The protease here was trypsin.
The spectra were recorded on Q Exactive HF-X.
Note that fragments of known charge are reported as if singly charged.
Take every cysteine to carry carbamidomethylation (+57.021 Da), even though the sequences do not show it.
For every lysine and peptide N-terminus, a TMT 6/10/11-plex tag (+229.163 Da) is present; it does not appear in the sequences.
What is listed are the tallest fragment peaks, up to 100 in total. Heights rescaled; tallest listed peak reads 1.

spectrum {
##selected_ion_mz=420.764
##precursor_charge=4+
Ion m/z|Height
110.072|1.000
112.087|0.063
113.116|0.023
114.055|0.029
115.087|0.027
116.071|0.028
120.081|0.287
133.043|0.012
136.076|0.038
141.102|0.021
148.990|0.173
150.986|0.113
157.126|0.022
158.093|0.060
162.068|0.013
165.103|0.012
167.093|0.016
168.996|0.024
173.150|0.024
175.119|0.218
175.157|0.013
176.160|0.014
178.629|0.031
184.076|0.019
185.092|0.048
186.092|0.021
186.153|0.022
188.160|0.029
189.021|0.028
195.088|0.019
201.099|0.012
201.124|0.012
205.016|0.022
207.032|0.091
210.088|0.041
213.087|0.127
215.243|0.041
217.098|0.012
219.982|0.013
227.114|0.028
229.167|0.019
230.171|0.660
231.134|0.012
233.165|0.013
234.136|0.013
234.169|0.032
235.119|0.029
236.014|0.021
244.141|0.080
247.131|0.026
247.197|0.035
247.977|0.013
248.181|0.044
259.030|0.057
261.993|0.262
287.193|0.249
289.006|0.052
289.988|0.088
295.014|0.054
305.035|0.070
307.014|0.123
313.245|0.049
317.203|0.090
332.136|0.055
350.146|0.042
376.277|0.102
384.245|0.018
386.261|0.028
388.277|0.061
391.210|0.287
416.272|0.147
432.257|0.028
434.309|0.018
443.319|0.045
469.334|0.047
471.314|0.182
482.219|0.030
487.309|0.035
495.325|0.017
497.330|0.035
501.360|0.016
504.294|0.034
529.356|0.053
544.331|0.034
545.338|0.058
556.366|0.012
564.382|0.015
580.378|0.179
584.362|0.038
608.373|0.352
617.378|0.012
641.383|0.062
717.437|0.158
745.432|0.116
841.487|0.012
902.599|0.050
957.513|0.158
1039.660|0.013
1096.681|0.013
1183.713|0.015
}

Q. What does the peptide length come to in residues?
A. 12 residues.

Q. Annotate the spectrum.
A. 175.119: y1 +R | 432.257: y4 +SGL | 545.338: y5 +L | 902.599: y6 +K | 1039.660: y7 +H | 1096.681: y8 +G | 1183.713: y9 +S | 287.193: b1 +G | 384.245: b2 +P | 497.330: b3 +L | 584.362: b4 +S | 641.383: b5 +G | 158.093: y1-NH3 | 469.334: a3 | 556.366: a4 | 110.072: immonium H | 112.087: immonium R-NH3 | 230.171: intact tag

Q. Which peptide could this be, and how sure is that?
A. GPLSGHKLSGLR (confidence 99%)

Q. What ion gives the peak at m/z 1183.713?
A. What appears at m/z 1183.713 is y9, namely the last 9 residues (SGHKLSGLR), charge 1+.